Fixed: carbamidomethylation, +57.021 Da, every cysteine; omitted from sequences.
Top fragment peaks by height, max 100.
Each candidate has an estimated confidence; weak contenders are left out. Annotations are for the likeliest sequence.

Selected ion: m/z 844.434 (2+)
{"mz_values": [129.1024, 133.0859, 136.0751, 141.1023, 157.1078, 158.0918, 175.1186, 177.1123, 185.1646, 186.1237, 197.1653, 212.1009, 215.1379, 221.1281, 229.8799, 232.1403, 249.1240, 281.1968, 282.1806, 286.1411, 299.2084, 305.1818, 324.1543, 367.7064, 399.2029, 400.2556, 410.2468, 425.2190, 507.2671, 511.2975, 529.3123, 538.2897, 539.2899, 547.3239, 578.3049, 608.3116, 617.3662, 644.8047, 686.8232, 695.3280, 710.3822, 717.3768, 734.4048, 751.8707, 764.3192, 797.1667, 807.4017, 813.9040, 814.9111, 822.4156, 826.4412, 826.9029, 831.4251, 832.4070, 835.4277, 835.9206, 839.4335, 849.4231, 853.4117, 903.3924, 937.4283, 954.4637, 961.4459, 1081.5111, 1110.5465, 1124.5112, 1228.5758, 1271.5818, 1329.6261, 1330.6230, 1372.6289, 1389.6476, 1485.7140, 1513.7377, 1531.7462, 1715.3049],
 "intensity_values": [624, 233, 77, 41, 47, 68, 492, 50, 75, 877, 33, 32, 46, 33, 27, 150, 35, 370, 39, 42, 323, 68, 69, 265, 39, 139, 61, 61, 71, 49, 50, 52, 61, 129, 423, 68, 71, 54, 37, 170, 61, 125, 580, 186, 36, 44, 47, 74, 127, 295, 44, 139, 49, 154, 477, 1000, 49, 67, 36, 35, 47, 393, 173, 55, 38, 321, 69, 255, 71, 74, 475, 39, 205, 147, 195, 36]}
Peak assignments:
175.1186	y1
232.1403	y2
507.2671	y4
578.3049	y5
734.4048	y6
849.4231	y7
425.2190	y7^2
644.8047	y10^2
1389.6476	y11
695.3280	y11^2
751.8707	y12^2
186.1237	b2
299.2084	b3
400.2556	b4
547.3239	b5
710.3822	b6
839.4335	b7
954.4637	b8
1110.5465	b9
1513.7377	b13
157.1078	y1-18
158.0918	y1-17
717.3768	y6-17
831.4251	y7-18
832.4070	y7-17
961.4459	y8-17
1124.5112	y9-17
1271.5818	y10-17
1372.6289	y11-17
686.8232	y11-17^2
1485.7140	y12-17
807.4017	y13-17^2
281.1968	b3-18
282.1806	b3-17
529.3123	b5-18
937.4283	b8-17
835.4277	prec-18^2
835.9206	prec-17^2
215.1379	int(IT)
221.1281	int(TF-28)
249.1240	int(TF)
136.0751	immonium Y
Proposed sequence: GKITFYEDRAFQGR, probability 0.99
Modified residues: none; Chemical formula: C76H114N22O22; Calculated mass: 1686.8478 Da; Explained intensity: 72%; Backbone bonds with an ion: 11 of 13; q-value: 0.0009; Neutral mass: 1686.853 Da; Residues the ladder does not order: G1-K2, F11-Q12

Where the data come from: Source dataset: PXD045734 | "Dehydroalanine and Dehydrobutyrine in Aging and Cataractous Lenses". Sampled organism(s): Homo sapiens. Digestion protease: trypsin. Peptides were fragmented with HCD and the spectra were recorded on Q Exactive.